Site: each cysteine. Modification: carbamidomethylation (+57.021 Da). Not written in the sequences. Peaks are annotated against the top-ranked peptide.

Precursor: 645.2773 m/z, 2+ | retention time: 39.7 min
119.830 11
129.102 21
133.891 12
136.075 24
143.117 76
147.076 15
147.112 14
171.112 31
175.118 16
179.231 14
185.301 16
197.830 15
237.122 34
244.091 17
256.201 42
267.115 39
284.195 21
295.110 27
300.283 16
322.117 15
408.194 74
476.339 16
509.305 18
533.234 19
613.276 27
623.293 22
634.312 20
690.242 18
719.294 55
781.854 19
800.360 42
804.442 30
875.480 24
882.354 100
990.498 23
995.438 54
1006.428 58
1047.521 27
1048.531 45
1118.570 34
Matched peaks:
| m/z | ion |
|---|---|
| 175.118 | y_1 |
| 533.234 | y_4 |
| 719.294 | y_6 |
| 882.354 | y_7 |
| 995.438 | y_8 |
| 295.110 | b_2 |
| 408.194 | b_3 |
| 267.115 | a_2 |
| 613.276 | prec-CH4SO++ |
| 136.075 | imm. Y |
Likeliest peptide: M[+15.9949]FLYADNEDR - secure, 99%
Elemental formula: C55H80N14O20S
Error: +0.5 ppm
Organism: Homo sapiens
Measured neutral mass: 1288.540 Da

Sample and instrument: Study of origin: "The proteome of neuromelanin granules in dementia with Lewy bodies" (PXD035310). Species of origin: Homo sapiens. Exploratory study of the proteome of neuromelanin granules and the surrounding substantia nigra tissue, isolated by laser microdissection from post-mortem brains of dementia with Lewy bodies cases and healthy controls. Global label-free data-dependent proteomics was validated by targeted parallel reaction monitoring. Digestion of the proteins employed trypsin. Instrument = Orbitrap Fusion Lumos; fragmentation = HCD.